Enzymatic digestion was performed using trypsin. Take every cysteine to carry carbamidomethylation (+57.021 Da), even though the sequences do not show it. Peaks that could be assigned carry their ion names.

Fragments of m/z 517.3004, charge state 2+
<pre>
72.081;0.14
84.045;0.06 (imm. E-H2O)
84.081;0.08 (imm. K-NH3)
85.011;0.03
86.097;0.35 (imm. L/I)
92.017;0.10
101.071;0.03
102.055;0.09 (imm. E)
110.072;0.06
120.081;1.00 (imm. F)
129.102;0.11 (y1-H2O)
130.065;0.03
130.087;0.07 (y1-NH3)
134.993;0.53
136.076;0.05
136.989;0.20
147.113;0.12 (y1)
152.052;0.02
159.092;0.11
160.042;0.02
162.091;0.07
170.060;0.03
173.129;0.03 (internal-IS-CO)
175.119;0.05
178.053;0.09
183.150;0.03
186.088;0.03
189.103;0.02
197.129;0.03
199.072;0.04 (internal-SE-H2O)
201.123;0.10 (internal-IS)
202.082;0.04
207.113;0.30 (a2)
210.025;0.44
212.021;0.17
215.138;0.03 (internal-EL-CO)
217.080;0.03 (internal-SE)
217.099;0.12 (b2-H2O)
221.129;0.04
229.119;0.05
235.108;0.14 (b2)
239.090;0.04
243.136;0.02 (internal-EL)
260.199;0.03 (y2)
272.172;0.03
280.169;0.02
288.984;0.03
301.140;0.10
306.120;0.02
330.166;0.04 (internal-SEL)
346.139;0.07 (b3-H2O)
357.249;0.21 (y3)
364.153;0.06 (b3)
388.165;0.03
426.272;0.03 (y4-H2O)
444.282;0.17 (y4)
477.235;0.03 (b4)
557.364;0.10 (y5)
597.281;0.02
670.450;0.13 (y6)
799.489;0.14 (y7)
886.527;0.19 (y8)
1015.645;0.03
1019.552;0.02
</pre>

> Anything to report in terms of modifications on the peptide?
No, none.

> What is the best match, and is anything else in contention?
FSELISPIK
Confidence: very strong, 99%

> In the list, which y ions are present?
y1, y2, y3, y4, y5, y6, y7 and y8.

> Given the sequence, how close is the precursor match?
Using the theoretical m/z of 517.3001, one obtains an error of +0.7 ppm.